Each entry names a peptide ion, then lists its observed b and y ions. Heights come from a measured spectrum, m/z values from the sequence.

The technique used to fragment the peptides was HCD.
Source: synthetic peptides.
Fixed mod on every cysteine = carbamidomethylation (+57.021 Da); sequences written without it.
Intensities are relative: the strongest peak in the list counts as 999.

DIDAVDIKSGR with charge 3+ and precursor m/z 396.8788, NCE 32
[774.447]=230 "y7"
[675.378]=999 "y6"
[560.352]=490 "y5"
[514.251]=10 "b5"
[480.759]=360 "y9++"
[447.267]=629 "y4"
[423.246]=160 "y8++"
[415.182]=20 "b4"
[387.727]=260 "y7++"
[344.145]=40 "b3"
[338.193]=200 "y6++"
[319.172]=390 "y3"
[280.679]=210 "y5++"
[232.140]=40 "y2"
[229.118]=120 "b2"
[224.137]=40 "y4++"
[175.119]=70 "y1"

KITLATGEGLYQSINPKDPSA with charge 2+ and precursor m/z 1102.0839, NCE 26
[1589.853]=70 "b15"
[1475.810]=70 "b14"
[1275.694]=80 "b12"
[1219.595]=50 "y11"
[1147.636]=70 "b11"
[1057.560]=110 "b20++"
[984.572]=90 "b10"
[965.518]=999 "b18++"
[928.473]=100 "y9"
[908.004]=50 "b17++"
[841.441]=80 "y8"
[814.467]=150 "b8"
[728.357]=240 "y7"
[628.403]=90 "b6"
[614.314]=699 "y6"
[527.355]=130 "b5"
[517.262]=60 "y5"
[456.318]=80 "b4"
[389.167]=120 "y4"
[343.234]=50 "b3"
[274.140]=220 "y3"

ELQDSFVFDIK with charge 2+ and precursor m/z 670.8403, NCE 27
[1098.547]=370 "y9"
[970.488]=999 "y8"
[855.461]=509 "y7"
[768.429]=370 "y6"
[621.361]=430 "y5"
[606.319]=30 "y10++"
[573.251]=30 "b5"
[549.777]=210 "y9++"
[522.292]=539 "y4"
[486.219]=30 "b4"
[428.234]=30 "y7++"
[375.224]=230 "y3"
[371.193]=80 "b3"
[260.197]=310 "y2"
[243.134]=180 "b2"
[147.113]=190 "y1"

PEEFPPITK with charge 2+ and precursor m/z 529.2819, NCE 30
[960.504]=440 "y8"
[911.451]=40 "b8"
[831.461]=509 "y7"
[810.403]=90 "b7"
[702.419]=310 "y6"
[697.319]=20 "b6"
[600.266]=130 "b5"
[555.350]=999 "y5"
[503.214]=200 "b4"
[458.297]=130 "y4"
[361.245]=20 "y3"
[356.145]=350 "b3"
[278.179]=20 "y5++"
[248.160]=280 "y2"
[227.103]=559 "b2"
[147.113]=130 "y1"

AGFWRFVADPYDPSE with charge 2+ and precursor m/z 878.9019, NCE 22
[1425.659]=539 "b12"
[1310.632]=160 "b11"
[1295.590]=20 "y11"
[1147.568]=20 "b10"
[1139.489]=30 "y10"
[1050.516]=519 "b9"
[935.489]=170 "b8"
[893.352]=80 "y8"
[864.452]=160 "b7"
[822.315]=120 "y7"
[814.873]=20 "y13++"
[805.375]=60 "b14++"
[765.383]=20 "b6"
[761.859]=50 "b13++"
[741.338]=20 "y12++"
[713.333]=100 "b12++"
[707.288]=440 "y6"
[655.819]=10 "b11++"
[618.315]=40 "b5"
[447.172]=200 "y4"
[332.145]=999 "y3"
[235.092]=50 "y2"
[148.060]=20 "y1"

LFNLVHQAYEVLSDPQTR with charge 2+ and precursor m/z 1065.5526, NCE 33
[1642.818]=40 "y14"
[1629.827]=80 "b14"
[1543.750]=190 "y13"
[1427.768]=20 "b12"
[1406.691]=130 "y12"
[1314.684]=40 "b11"
[1278.632]=170 "y11"
[1215.616]=50 "b10"
[1207.595]=110 "y10"
[1086.573]=30 "b9"
[1044.532]=70 "y9"
[935.476]=30 "y16++"
[923.510]=80 "b8"
[915.489]=60 "y8"
[852.473]=110 "b7"
[821.913]=20 "y14++"
[816.421]=60 "y7"
[772.379]=140 "y13++"
[724.414]=110 "b6"
[703.337]=70 "y6"
[616.305]=30 "y5"
[587.355]=50 "b5"
[501.278]=999 "y4"
[488.287]=120 "b4"
[375.203]=270 "b3"
[276.167]=20 "y2"
[261.160]=40 "b2"
[175.119]=40 "y1"

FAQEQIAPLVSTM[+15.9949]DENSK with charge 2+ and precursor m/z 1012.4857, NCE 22
[1677.800]=40 "y15"
[1548.757]=70 "y14"
[1420.699]=170 "y13"
[1307.615]=639 "y12"
[1236.578]=999 "y11"
[1184.631]=20 "b11"
[1139.525]=20 "y10"
[1097.599]=130 "b10"
[1026.441]=80 "y9"
[998.531]=50 "b9"
[927.372]=310 "y8"
[903.433]=60 "y16++"
[840.340]=50 "y7"
[839.404]=10 "y15++"
[788.394]=470 "b7"
[739.293]=20 "y6"
[717.357]=370 "b6"
[604.273]=170 "b5"
[592.257]=30 "y5"
[477.230]=30 "y4"
[476.214]=90 "b4"
[348.188]=30 "y3"
[347.171]=70 "b3"
[234.145]=20 "y2"
[219.113]=10 "b2"
[147.113]=10 "y1"

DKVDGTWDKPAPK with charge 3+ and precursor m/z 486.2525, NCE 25
[999.526]=10 "y9"
[917.400]=70 "b8"
[841.457]=50 "y7"
[802.373]=30 "b7"
[655.822]=50 "b12++"
[655.377]=130 "y6"
[616.294]=100 "b6"
[607.314]=999 "y11++"
[557.780]=500 "y10++"
[540.350]=90 "y5"
[515.246]=30 "b5"
[500.267]=360 "y9++"
[471.756]=40 "y8++"
[458.225]=110 "b4"
[421.232]=150 "y7++"
[412.255]=280 "y4"
[401.690]=10 "b7++"
[343.198]=160 "b3"
[328.192]=50 "y6++"
[315.203]=50 "y3"
[270.679]=150 "y5++"
[244.166]=270 "y2"
[244.129]=340 "b2"
[206.631]=20 "y4++"
[147.113]=100 "y1"

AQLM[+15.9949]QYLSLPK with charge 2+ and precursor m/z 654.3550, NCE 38
[1108.607]=40 "y9"
[995.523]=70 "y8"
[848.488]=110 "y7"
[720.429]=130 "y6"
[557.366]=100 "y5"
[498.265]=20 "y8++"
[460.222]=20 "b4"
[444.282]=150 "y4"
[357.250]=110 "y3"
[313.187]=150 "b3"
[244.166]=999 "y2"
[200.103]=629 "b2"
[147.113]=220 "y1"

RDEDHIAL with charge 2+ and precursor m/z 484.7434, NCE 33
[766.348]=40 "b6"
[653.264]=999 "b5"
[516.205]=440 "b4"
[419.196]=110 "b7++"
[401.178]=20 "b3"
[383.678]=160 "b6++"
[327.136]=779 "b5++"
[272.135]=10 "b2"
[203.139]=70 "y2"
[132.102]=40 "y1"

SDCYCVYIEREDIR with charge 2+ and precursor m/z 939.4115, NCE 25
[1703.704]=30 "b13"
[1590.620]=719 "b12"
[1475.593]=10 "b11"
[1093.564]=10 "y8"
[948.323]=10 "b7"
[838.382]=500 "y12++"
[688.374]=40 "y5"
[403.230]=20 "y3"
[363.097]=20 "b3"
[288.203]=999 "y2"
[175.119]=50 "y1"